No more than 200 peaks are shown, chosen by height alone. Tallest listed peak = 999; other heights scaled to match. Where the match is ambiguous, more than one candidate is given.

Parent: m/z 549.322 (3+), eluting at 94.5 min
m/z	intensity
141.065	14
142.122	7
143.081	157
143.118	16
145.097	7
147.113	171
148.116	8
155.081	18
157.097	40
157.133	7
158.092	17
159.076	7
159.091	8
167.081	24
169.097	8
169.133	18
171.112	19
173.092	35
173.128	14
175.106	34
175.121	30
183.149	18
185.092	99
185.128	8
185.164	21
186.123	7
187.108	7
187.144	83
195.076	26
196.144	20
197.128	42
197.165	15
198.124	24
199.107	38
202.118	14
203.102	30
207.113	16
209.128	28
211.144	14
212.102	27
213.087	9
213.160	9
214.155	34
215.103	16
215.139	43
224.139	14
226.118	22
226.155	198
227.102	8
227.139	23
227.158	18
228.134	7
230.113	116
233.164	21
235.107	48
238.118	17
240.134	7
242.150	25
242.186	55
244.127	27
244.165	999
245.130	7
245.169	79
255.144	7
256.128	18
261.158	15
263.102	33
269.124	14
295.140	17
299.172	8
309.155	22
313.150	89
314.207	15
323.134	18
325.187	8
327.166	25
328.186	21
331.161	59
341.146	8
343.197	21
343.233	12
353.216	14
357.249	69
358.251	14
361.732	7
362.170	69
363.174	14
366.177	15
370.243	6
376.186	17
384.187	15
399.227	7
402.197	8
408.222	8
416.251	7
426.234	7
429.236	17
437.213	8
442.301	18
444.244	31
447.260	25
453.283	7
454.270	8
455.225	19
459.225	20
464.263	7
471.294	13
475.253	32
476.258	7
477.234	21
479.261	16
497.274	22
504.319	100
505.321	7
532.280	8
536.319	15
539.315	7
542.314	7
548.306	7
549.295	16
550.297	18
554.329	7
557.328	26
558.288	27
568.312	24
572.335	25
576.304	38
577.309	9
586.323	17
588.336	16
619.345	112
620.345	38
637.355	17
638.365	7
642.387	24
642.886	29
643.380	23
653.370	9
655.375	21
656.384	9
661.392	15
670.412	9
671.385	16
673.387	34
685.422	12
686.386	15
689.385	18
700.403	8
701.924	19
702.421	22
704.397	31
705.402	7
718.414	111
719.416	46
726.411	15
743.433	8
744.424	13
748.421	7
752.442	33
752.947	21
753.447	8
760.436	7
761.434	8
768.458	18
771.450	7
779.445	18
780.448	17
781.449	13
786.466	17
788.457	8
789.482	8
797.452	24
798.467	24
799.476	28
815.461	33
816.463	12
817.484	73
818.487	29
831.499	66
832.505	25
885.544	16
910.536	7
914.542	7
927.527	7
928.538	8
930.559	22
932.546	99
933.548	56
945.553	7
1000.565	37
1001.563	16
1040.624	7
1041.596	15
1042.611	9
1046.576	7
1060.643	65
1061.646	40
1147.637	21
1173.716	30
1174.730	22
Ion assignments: y1 (147.113); y2 (244.165); y3 (357.249); y4 (504.319); y5 (619.345); y6 (718.414); y7 (831.499); y7^2 (416.251); y8 (932.546); y9 (1060.643); y10 (1173.716); y12^2 (701.924); y13^2 (752.442); b2 (143.081); b3 (244.127); b6 (586.323); b8 (815.461); b9 (928.538); y2-18 (226.155); y2-17 (227.139); y6-18 (700.403); y8-18 (914.542); y11-18^2 (642.387); y11-17^2 (642.886); y13-18^2 (743.433); y14-17^2 (779.445); b3-18 (226.118); b4-18 (327.166); b5-18 (455.225); b6-18 (568.312); b8-18 (797.452); b8-18^2 (399.227); b9-18 (910.536); int AT-28 (145.097); int AT-18 (155.081); int AT (173.092); int TT-28 (175.106); int LP-28 (183.149); int TT-18 (185.092); int LV-28 (185.164); int VD-28 (187.108); int TL-28 (187.144); int TL-18 (197.128); int TQ-28 (202.118); int TT (203.102); int LP (211.144); int TQ-18 (212.102); int LV (213.160); int QL-28 (214.155); int VD (215.103); int TL (215.139); int TQ (230.113); int FL-28 (233.164); int DF-28 (235.107); int QL (242.150); int LK (242.186); int FL (261.158); int DF (263.102); int TTQ-18 (313.150); int TLV (314.207); int TQL-18 (325.187); int LVD (328.186); int TTQ (331.161); int TQL (343.197); int LKT (343.233); int VDF (362.170); int QLK (370.243); int DFL (376.186); int ATTQ (402.197); int TLVD (429.236); int KTLV (442.301); int TTQL (444.244); int TQLK (471.294); int LVDF (475.253); y1 M+1 (148.116); y2-18 M+1 (227.158); b3 M+1 (245.130); y2 M+1 (245.169); y3 M+1 (358.251); int VDF M+1 (363.174); int LVDF M+1 (476.258); y4 M+1 (505.321); y5 M+1 (620.345); y12^2 M+1 (702.421); y6 M+1 (719.416); y13^2 M+1 (752.947); y13^2 M+2 (753.447); b8 M+1 (816.463); y7 M+1 (832.505); y8 M+1 (933.548); y9 M+1 (1061.646)
Ranked matches:
#1 AATTQLKTLVDFLPK | high
Calculated monoisotopic mass: 1644.9451 Da; Precursor neutral mass: 1644.944 Da

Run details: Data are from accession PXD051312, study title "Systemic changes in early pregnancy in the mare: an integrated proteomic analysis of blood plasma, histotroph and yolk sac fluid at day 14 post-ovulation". Taxonomy: Equus caballus. Digestion of the proteins employed trypsin. Fragmentation method: HCD.